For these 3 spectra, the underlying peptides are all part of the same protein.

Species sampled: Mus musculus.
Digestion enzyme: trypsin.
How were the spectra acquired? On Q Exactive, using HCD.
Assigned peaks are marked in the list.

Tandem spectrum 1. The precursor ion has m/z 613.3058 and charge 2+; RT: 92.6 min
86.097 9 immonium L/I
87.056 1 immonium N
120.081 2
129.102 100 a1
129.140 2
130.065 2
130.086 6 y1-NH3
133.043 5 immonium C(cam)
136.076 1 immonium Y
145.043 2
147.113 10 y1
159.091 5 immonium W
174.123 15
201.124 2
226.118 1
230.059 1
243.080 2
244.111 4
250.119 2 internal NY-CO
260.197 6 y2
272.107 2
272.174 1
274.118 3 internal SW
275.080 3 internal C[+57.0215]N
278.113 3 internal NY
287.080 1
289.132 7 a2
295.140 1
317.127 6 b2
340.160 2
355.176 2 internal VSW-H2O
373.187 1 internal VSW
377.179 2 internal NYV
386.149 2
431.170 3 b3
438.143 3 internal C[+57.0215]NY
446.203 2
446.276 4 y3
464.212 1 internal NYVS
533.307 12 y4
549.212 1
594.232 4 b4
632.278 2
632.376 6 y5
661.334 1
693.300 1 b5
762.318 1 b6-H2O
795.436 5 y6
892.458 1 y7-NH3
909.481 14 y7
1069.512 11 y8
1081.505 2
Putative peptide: [+57.0215]-VC[+57.0215]NYVSWIK
Certainty: probable
Competing matches: none in contention

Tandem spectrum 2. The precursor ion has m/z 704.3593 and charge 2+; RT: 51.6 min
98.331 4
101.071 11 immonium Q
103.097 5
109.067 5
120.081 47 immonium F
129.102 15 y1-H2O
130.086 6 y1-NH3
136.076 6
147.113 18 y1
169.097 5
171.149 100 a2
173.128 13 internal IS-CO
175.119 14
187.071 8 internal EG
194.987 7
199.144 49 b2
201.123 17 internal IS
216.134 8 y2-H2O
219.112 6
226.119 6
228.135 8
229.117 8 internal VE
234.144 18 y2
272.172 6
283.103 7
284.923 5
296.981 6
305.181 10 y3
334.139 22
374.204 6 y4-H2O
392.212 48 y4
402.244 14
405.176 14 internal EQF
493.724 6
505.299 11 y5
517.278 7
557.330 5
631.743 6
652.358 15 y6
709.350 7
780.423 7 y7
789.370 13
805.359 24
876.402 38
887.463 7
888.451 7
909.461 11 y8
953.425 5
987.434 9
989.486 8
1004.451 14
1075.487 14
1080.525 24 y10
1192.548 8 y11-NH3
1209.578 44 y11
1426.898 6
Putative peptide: VVEGNEQFISASK
Certainty: secure
Competing matches: none in contention

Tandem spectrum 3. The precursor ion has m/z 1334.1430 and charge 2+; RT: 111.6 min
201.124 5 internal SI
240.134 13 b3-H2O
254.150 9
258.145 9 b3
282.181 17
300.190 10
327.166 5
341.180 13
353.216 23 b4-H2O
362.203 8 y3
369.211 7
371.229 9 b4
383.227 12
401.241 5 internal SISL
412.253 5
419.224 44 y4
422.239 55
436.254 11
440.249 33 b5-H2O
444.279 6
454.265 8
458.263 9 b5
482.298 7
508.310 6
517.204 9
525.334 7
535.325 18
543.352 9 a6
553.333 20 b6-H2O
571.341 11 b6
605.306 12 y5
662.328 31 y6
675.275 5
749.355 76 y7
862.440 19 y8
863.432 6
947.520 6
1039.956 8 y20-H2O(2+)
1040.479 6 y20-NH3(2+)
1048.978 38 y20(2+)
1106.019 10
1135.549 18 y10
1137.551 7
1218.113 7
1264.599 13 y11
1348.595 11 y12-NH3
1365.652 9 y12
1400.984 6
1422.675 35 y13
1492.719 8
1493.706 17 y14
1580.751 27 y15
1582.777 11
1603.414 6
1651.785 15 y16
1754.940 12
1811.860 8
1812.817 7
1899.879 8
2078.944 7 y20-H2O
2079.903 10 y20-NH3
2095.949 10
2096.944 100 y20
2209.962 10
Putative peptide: VASISLPTSC[+57.0215]ASAGTQ[+0.9840]C[+57.0215]LISGWGNTK
Certainty: secure
Competing matches: none in contention

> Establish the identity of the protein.
Serine protease 1 (PRSS1, P00760, Bos taurus).

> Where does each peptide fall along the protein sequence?
VVEGNEQFISASK (80-92), VASISLPTSCASAGTQCLISGWGNTK (123-148), VCNYVSWIK (232-240).

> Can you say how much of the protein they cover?
The coverage comes to 48 of 246 residues, or 20%.